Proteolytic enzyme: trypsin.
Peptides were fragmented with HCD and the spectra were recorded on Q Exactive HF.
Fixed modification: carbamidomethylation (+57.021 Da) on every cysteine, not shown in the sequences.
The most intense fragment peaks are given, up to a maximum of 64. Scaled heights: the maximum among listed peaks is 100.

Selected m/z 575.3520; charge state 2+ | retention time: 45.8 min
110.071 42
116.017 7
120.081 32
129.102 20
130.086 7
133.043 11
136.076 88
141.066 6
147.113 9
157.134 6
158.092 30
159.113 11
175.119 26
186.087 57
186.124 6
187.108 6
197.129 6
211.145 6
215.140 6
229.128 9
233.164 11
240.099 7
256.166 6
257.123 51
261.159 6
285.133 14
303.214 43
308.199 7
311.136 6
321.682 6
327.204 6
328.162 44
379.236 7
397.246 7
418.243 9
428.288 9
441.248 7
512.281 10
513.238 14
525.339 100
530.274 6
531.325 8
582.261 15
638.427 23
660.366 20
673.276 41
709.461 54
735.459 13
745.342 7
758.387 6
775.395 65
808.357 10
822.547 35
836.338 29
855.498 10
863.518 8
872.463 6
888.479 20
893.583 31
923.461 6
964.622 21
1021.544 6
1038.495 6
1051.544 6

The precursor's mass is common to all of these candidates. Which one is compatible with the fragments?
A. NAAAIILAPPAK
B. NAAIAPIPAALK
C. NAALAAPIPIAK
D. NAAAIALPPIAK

Choice D, NAAAIALPPIAK.

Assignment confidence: 0.99
Ions assigned:
ion	m/z
y1	147.113
y4	428.288
y5	525.339
y6	638.427
y7	709.461
y8	822.547
y9	893.583
y10	964.622
b2	186.087
b3	257.123
b4	328.162
b5	441.248
b6	512.281
y1-18	129.102
y1-17	130.086
b3-17	240.099
b4-17	311.136
a2	158.092
a3	229.128
internal-LP	211.145
internal-AAI	256.166
internal-LPP	308.199
internal-AAAI	327.204
internal-ALPP	379.236
Likely also present: HFIDCYLDELDKR, charge 3, m/z 575.27; its peaks: y1 175.119, b2 285.133, y2 303.214, y3 418.243, y4 531.325, y5 660.366, b5 673.276, y6 775.395, b6 836.338, y7 888.479, y8 1051.544